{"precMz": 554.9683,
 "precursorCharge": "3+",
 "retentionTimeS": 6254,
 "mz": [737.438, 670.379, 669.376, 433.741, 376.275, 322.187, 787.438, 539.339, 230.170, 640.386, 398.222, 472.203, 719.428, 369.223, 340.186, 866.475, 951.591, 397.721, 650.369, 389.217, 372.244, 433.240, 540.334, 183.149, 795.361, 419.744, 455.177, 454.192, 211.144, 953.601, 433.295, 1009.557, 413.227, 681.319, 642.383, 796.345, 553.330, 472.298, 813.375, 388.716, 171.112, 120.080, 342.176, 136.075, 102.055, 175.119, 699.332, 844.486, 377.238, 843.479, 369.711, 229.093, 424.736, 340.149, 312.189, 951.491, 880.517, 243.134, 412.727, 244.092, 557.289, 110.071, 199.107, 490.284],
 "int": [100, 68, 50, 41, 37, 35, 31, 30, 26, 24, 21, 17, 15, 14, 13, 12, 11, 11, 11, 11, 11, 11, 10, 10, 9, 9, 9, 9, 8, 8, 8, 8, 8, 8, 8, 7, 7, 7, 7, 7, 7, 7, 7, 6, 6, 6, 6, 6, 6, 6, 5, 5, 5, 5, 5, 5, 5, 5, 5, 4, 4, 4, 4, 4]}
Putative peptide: QDLDINNIPTYK(tmt)
Assignment confidence: firm, 99%
PTMs: a TMT 6/10/11-plex tag on K12
Elemental formula: C71[13C]4H120N17[15N]O24
Calculated mass: 1661.8827 Da
Cleavages seen: 8 of 11
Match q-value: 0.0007
Species: Felis catus
Measured neutral mass: 1661.883 Da
Assignments: 136.075 = Imm-Y, 230.170 = cleaved tag, 244.092 = b2, 312.189 = int IPT, 340.149 = b3-NH3, 342.176 = int INN, 369.223 = y4++, 376.275 = y1, 454.192 = b4-H2O, 455.177 = b4-NH3, 472.203 = b4, 539.339 = y2, 640.386 = y3, 681.319 = b6-H2O, 699.332 = b6, 719.428 = y4-H2O, 737.438 = y4, 795.361 = b7-H2O, 796.345 = b7-NH3, 813.375 = b7

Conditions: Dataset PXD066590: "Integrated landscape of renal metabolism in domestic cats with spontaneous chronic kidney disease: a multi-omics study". Biological source: Felis catus. Peptides were produced with trypsin as the protease. Measured on Orbitrap Fusion Lumos.